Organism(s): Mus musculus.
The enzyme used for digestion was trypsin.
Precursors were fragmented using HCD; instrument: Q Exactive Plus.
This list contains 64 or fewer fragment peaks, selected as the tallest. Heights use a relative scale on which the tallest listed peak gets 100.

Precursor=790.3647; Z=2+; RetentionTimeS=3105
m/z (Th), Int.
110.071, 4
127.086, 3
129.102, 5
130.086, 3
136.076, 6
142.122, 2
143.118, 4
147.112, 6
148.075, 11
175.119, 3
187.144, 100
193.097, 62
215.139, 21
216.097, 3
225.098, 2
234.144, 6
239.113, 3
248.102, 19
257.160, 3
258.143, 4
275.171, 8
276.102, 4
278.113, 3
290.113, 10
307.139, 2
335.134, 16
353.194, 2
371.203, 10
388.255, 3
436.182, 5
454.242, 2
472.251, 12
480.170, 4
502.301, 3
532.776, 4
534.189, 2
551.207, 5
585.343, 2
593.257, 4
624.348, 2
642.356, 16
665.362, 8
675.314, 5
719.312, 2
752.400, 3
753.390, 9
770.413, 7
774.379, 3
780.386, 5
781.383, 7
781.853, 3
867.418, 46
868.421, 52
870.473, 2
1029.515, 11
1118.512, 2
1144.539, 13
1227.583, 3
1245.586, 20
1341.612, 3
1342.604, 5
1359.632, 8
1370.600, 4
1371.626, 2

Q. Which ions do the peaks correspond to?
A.
* 147.11 = y1
* 234.14 = y2
* 371.20 = y3
* 472.25 = y4
* 642.36 = y6
* 770.41 = y7
* 1029.52 = y9
* 1144.54 = y10
* 1245.59 = y11
* 1359.63 = y12
* 335.13 = b2
* 436.18 = b3
* 551.21 = b4
* 129.10 = y1-H2O
* 130.09 = y1-NH3
* 353.19 = y3-H2O
* 454.24 = y4-H2O
* 624.35 = y6-H2O
* 752.40 = y7-H2O
* 753.39 = y7-NH3
* 1227.58 = y11-H2O
* 1341.61 = y12-H2O
* 1342.60 = y12-NH3
* 193.10 = a1
* 307.14 = a2
* 781.85 = precursor-NH3++
* 187.14 = int(LT-CO)
* 215.14 = int(LT)
* 216.10 = int(NT)
* 225.10 = int(HS)
* 239.11 = int(TH)
* 110.07 = imm H
* 136.08 = imm Y

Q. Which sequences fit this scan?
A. (cam)-YNTDC(cam)VQGLTHSK
ID confidence: 0.85

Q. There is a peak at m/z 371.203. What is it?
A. m/z 371.203, ion y3, the last 3 residues (HSK), charge 1+.

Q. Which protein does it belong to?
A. Sodium/potassium-transporting ATPase subunit alpha-3 (Atp1a3, Q6PIC6), residues 45 to 57.